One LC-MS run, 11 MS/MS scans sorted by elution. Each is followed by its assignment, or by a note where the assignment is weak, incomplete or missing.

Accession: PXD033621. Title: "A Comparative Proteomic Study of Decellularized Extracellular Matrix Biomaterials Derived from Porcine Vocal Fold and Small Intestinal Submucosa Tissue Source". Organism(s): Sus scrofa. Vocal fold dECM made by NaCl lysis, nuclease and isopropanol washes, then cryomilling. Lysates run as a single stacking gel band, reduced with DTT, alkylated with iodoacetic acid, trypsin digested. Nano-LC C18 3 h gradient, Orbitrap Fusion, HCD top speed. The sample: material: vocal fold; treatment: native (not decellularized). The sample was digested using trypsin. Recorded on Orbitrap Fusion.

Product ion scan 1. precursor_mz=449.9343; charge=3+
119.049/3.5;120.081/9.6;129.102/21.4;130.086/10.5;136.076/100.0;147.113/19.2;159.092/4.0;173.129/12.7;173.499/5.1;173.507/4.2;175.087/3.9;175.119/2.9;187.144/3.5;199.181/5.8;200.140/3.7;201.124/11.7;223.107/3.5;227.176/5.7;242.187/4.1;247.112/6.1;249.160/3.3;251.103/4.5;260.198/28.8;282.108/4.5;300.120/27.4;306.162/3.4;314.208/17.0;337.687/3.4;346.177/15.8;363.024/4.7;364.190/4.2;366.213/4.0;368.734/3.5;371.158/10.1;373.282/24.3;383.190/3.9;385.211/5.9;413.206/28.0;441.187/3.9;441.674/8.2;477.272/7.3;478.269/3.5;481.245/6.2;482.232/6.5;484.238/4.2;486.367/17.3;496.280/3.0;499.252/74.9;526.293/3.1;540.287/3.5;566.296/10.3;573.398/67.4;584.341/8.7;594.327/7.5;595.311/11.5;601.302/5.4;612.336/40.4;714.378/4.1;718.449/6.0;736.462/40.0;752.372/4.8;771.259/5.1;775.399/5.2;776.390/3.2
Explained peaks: y1 at 147.113, y2 at 260.198, y3 at 373.282, y3²⁺ at 187.144, y4 at 486.367, y5 at 573.398, y6 at 736.462, y6²⁺ at 368.734, b2 at 200.140, b5 at 499.252, b6 at 612.336, b7 at 775.399, y1-H2O at 129.102, y1-NH3 at 130.086, y2-H2O at 242.187, y6-H2O at 718.449, b4-H2O at 366.213, b5-H2O at 481.245, b6-H2O at 594.327, b6-NH3 at 595.311, a6 at 584.341, int(SI-CO) at 173.129, int(II-CO) at 199.181, int(SI) at 201.124, int(YS-CO) at 223.107, int(II) at 227.176, int(YS) at 251.103, int(PSD-H2O) at 282.108, int(PSD) at 300.120, int(SII) at 314.208, int(LYS-H2O) at 346.177, int(LYS) at 364.190, int(APSD) at 371.158, int(PSDL) at 413.206, int(LYSI) at 477.272, immonium Y at 136.076
Proposed peptides:
  KAPSDLYSIILK [very high]
Formula: C63H106N14O18
Backbone bonds with an ion: 8 of 11
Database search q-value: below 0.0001
Order not shown by the fragments: K1-A2, P3-D5

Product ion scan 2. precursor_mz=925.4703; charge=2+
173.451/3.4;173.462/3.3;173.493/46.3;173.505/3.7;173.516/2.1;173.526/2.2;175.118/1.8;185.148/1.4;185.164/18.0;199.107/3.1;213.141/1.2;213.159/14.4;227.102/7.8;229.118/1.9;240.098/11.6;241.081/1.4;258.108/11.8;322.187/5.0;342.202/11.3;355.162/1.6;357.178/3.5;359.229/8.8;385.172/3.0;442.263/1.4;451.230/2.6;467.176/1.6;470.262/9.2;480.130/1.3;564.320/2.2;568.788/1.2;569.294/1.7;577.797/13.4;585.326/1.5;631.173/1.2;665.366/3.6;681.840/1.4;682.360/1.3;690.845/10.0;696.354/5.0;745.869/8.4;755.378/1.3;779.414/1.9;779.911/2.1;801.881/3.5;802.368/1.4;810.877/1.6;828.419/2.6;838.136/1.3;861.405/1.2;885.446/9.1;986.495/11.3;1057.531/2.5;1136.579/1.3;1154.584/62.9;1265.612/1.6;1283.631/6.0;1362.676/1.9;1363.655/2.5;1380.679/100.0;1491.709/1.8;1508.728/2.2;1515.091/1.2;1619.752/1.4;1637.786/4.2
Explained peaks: y1 at 175.118, y2 at 322.187, y3 at 451.230, y4 at 564.320, y5 at 665.366, y6 at 828.419, y7 at 885.446, y8 at 986.495, y9 at 1057.531, y10 at 1154.584, y10²⁺ at 577.797, y11 at 1283.631, y12 at 1380.679, y12²⁺ at 690.845, y13 at 1508.728, y14 at 1637.786, b2 at 213.159, b3 at 342.202, b4 at 470.262, b6 at 696.354, y10-H2O at 1136.579, y10-H2O²⁺ at 568.788, y11-H2O at 1265.612, y12-H2O at 1362.676, y12-NH3 at 1363.655, y12-H2O²⁺ at 681.840, y13-NH3 at 1491.709, y13-H2O²⁺ at 745.869, y14-H2O at 1619.752, y14-NH3²⁺ at 810.877, a2 at 185.164, a4 at 442.263, int(PE-CO) at 199.107, int(PE) at 227.102, int(VE) at 229.118, int(EQ-H2O) at 240.098, int(EQ) at 258.108, int(EQP) at 355.162, int(VEQ) at 357.178, y10-H2O²⁺ isotope at 569.294
Proposed peptides:
  LVEQPEPATGYTLEFR [very high]
Formula: C84H128N20O27
Backbone bonds with an ion: 14 of 15
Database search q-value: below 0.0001
Order not shown by the fragments: L1-V2

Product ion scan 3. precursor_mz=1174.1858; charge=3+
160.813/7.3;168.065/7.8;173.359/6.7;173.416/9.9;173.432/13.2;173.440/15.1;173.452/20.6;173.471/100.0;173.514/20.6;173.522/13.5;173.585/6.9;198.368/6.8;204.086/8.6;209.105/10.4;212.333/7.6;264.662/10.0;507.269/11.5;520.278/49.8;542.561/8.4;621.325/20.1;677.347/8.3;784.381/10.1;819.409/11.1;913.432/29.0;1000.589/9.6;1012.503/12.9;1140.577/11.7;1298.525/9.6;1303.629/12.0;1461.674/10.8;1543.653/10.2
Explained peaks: y4 at 520.278, y5 at 621.325, y6 at 784.381, y7 at 913.432, y8 at 1012.503, y9 at 1140.577, y10 at 1303.629, y12 at 1461.674, b2 at 209.105, b5 at 507.269, b9 at 819.409
Proposed peptides:
  AHIANPSGASTEC(cm)FVTDNADGTYQVEYTPFEK [high]
Formula: C153H222N38O56S
Backbone bonds with an ion: 11 of 31
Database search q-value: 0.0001
Order not shown by the fragments: A1-H2, I3-N5, P6-A9, S10-D20, G21-T22, P29-K32

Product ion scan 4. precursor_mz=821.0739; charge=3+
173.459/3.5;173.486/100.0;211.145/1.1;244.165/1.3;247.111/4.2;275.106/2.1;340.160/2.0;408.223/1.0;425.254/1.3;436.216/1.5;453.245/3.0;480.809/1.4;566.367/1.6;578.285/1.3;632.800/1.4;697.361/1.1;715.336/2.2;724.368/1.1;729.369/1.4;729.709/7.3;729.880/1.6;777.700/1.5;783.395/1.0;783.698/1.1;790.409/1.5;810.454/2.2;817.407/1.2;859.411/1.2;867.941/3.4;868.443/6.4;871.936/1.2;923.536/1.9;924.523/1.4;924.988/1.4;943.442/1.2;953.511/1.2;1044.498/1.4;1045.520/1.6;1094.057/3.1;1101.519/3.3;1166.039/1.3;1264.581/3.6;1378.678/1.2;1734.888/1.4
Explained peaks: y5 at 578.285, y6 at 715.336, y8 at 943.442, y9 at 1044.498, y10 at 1101.519, y11 at 1264.581, y11²⁺ at 632.800, y15 at 1734.888, y15²⁺ at 867.941, y19²⁺ at 1045.520, y19³⁺ at 697.361, y20²⁺ at 1094.057, y20³⁺ at 729.709, b2 at 275.106, y21-NH3²⁺ at 1166.039, a2 at 247.111, y15²⁺ isotope at 868.443
Proposed peptides:
  LC(cm)PGGQLPFLLYGTEVHTDTNK [high]
Formula: C110H169N27O35S
Backbone bonds with an ion: 9 of 21
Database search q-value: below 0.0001
Order not shown by the fragments: L1-C2, G4-L7, P8-L11, E15-V16, T18-K22

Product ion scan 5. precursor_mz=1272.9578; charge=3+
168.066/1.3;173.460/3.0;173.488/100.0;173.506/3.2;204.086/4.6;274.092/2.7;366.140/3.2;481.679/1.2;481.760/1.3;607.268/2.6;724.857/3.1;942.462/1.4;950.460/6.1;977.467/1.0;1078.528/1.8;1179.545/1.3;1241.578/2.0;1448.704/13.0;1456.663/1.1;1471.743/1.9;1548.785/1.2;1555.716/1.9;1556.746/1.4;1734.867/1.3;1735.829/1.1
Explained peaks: y5 at 607.268, y8 at 950.460, y9 at 1078.528, y13 at 1448.704, y13²⁺ at 724.857, b11 at 1241.578, b14 at 1456.663, b15 at 1555.716, b18²⁺ at 942.462, b19-NH3²⁺ at 977.467
Proposed peptides:
  DTPSYVHVENVSGAVSQLSLGEVPATTQPFVSSEER [high]
Formula: C165H258N44O60
Backbone bonds with an ion: 8 of 35
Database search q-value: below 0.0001
From protein: glycogenin glucosyltransferase (A0A8D0P480)
Order not shown by the fragments: D1-V11, S12-A14, S16-L18, S19-V23, P24-T27, P29-V31, S32-R36

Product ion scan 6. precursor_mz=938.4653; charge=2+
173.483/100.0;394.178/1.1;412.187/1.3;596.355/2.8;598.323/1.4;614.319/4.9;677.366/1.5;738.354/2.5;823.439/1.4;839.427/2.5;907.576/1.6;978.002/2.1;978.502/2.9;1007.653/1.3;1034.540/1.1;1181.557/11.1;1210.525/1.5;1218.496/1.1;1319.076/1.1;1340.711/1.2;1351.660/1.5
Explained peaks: y6 at 738.354, y11 at 1181.557, y13 at 1351.660, b3 at 412.187, b3-H2O at 394.178, b6-H2O at 677.366
Proposed peptides:
  YFTLGLPTGSTPLGC(cm)YK [high]
Formula: C87H130N18O26S
Backbone bonds with an ion: 4 of 16
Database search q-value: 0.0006
Order not shown by the fragments: Y1-T3, G5-L6, P7-T11, P12-K17

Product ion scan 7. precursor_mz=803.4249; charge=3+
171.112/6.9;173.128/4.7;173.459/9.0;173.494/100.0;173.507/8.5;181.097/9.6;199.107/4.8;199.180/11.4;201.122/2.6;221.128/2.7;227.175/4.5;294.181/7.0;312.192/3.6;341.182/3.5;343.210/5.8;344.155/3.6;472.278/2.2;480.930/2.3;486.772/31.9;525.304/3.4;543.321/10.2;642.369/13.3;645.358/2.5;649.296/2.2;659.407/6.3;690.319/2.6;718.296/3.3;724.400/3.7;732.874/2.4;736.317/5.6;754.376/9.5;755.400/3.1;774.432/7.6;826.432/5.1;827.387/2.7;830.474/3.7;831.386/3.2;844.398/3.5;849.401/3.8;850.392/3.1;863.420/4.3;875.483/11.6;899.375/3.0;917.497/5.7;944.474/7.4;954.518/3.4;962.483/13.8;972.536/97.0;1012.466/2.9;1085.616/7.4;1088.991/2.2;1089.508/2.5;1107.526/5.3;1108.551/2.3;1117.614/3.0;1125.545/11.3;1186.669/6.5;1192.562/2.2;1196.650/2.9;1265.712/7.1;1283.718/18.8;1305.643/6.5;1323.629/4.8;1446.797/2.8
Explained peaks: y6 at 659.407, y7 at 774.432, y8 at 875.483, y9 at 972.536, y9²⁺ at 486.772, y10 at 1085.616, y10²⁺ at 543.321, y11 at 1186.669, y12 at 1283.718, y12²⁺ at 642.369, y13 at 1446.797, b2 at 227.175, b5 at 472.278, b8 at 863.420, b9 at 962.483, b10 at 1125.545, b12 at 1323.629, y9-H2O at 954.518, y12-H2O at 1265.712, b9-H2O at 944.474, b10-H2O at 1107.526, b12-H2O at 1305.643, a2 at 199.180, int(PT-CO) at 171.112, int(LS-CO) at 173.128, int(PT-H2O) at 181.097, int(PT) at 199.107, int(LS) at 201.122, int(PTL-H2O) at 294.181, int(PTL) at 312.192
Proposed peptides:
  LLSSAFDEVYPTLPTDVQTAIK [very high]
Formula: C110H174N24O36
Backbone bonds with an ion: 11 of 21
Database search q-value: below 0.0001
Order not shown by the fragments: S3-A5, F6-E8, V17-K22

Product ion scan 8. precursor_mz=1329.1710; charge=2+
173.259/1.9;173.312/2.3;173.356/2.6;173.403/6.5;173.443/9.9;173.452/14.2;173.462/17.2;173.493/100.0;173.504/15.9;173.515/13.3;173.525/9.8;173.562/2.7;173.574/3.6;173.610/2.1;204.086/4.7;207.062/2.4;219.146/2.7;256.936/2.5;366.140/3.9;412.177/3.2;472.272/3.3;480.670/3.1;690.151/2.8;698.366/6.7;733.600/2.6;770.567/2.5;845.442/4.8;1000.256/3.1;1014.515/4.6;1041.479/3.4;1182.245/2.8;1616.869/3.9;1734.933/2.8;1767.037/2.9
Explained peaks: y4 at 472.272, y6 at 698.366, y7 at 845.442, y14 at 1616.869, y18²⁺ at 1014.515, b10 at 1041.479
Proposed peptides:
  VDLTSNPQGEPLDVSFLFPEPVEK [low]

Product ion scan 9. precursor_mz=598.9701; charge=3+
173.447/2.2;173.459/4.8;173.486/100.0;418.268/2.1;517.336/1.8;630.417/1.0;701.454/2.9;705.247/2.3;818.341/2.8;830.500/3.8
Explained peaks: y4 at 418.268, y5 at 517.336, y6 at 630.417, y7 at 701.454, y8 at 830.500, b6 at 705.247, b7 at 818.341
Proposed peptides:
  DDKC(cm)ANLFEALVGTLK [high]
Formula: C78H127N19O27S
Backbone bonds with an ion: 7 of 15
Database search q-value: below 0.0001
Order not shown by the fragments: D1-N6, G13-K16

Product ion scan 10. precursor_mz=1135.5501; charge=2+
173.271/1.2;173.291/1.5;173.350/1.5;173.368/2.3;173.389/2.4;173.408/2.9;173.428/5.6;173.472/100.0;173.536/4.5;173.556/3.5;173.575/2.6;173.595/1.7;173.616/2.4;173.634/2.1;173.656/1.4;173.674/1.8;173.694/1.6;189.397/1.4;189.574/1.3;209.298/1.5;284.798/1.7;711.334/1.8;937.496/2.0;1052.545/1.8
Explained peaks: y6 at 711.334, y8 at 937.496, y9 at 1052.545
Proposed peptides:
  ADGYVDNLAEAVDLLLQHADQ [low]

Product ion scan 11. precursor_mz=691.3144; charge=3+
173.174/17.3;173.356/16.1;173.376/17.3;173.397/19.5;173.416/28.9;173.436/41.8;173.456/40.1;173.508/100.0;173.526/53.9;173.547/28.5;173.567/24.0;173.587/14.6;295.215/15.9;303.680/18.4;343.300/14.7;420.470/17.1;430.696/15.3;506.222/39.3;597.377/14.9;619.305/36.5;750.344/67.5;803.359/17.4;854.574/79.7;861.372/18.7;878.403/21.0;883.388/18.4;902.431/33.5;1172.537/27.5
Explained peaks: y4 at 506.222, y5 at 619.305, y6 at 750.344, y7 at 878.403, y9 at 1172.537, y7-NH3 at 861.372, y7-H2O²⁺ at 430.696
Proposed peptides:
  DVDNLEDVFFQMLDESR [high]
Formula: C89H134N22O33S
Backbone bonds with an ion: 5 of 16
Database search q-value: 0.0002
Order not shown by the fragments: D1-V8, D14-R17